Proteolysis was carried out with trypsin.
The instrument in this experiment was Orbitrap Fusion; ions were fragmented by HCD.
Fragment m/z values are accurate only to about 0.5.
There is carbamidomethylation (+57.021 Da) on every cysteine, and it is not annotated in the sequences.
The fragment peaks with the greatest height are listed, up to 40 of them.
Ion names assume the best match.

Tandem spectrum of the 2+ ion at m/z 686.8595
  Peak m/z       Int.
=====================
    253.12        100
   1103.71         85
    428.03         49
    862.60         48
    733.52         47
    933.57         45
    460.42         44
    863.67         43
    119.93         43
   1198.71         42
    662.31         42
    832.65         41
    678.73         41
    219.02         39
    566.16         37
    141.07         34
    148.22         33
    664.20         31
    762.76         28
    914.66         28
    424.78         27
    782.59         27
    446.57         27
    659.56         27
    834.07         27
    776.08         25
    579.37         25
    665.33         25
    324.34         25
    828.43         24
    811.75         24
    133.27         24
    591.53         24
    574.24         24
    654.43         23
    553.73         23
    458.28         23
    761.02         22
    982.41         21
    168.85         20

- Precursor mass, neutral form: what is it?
  Evaluating 2 × (m/z − 1.00728) gives 1371.704 Da.

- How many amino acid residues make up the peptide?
  A total of 13 residues.

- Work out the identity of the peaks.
  591.53 [y5], 662.31 [y6 +A], 733.52 [y7 +A], 862.60 [y8 +E], 933.57 [y9 +A], 1103.71 [y11 +AV], 782.59 [b8], 1198.71 [b12], 324.34 [b3-NH3]

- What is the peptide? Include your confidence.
  * IRAVAEAAQACGR (99%)

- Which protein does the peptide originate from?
  MBL fold metallo-hydrolase (BK022_09665, A0A1S1PA35), residues 243 to 255; it is shared, with other genes numbering 1.